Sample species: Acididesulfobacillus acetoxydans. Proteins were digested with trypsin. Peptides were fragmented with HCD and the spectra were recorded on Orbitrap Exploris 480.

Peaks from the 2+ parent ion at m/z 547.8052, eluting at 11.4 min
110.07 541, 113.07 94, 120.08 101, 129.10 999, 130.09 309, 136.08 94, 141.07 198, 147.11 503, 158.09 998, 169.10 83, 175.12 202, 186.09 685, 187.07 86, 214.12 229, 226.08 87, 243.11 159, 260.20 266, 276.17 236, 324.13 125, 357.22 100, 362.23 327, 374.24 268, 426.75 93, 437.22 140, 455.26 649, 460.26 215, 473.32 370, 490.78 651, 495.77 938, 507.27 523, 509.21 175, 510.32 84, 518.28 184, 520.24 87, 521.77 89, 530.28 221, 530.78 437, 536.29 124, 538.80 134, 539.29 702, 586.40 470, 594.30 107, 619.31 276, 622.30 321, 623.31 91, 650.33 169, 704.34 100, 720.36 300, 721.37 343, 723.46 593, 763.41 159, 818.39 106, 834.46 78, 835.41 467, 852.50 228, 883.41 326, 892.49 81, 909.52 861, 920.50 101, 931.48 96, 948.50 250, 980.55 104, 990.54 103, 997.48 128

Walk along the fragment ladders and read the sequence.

The precursor's neutral mass is 1093.596 Da, given m/z 547.8052 and charge 2+.

y ions: C-terminus first, starting mass water plus a proton (19.018):
y1 147.11: +128.09 = K
y2 260.20: +113.09 = L/I
y3 374.24: +114.04 = N
y4 473.32: +99.08 = V
y5 586.40: +113.08 = L/I
y6 723.46: +137.06 = H
y7 852.50: +129.04 = E
y8 909.52: +57.02 = G
y9 980.55: +71.03 = A
Between the last y ion and the whole peptide (MH+): 114.05 = N

b ladder (N-terminus first), start = proton (1.007):
b2 186.09: +185.08 = perhaps A + N, or G + Q (order unknown)
b3 243.11: +57.02 = G
b5 509.21: +266.10 = perhaps E + H (order unknown)
b6 622.30: +113.09 = L/I
b7 721.37: +99.07 = V
b8 835.41: +114.04 = N
b9 948.50: +113.09 = L/I
From the last b ion to the whole peptide (MH+, less water): 128.09 = K

The sequence assigned to this spectrum is NAGEHLVNLK, and its computed mass is 1093.588 Da. Note that the steps do not separate L from I.

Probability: 0.99
Fragment annotation:
147.11: y(1)
260.20: y(2)
374.24: y(3)
473.32: y(4)
586.40: y(5)
723.46: y(6)
362.23: y(6)++
852.50: y(7)
426.75: y(7)++
909.52: y(8)
455.26: y(8)++
980.55: y(9)
490.78: y(9)++
186.09: b(2)
243.11: b(3)
509.21: b(5)
622.30: b(6)
721.37: b(7)
835.41: b(8)
948.50: b(9)
129.10: y(1)-H2O
130.09: y(1)-NH3
357.22: y(3)-NH3
892.49: y(8)-NH3
226.08: b(3)-NH3
704.34: b(7)-NH3
818.39: b(8)-NH3
931.48: b(9)-NH3
158.09: a(2)
594.30: a(6)
920.50: a(9)
538.80: parent-H2O++
539.29: parent-NH3++
187.07: int. GE
214.12: int. VN
324.13: int. GEH
437.22: int. GEHL
110.07: imm H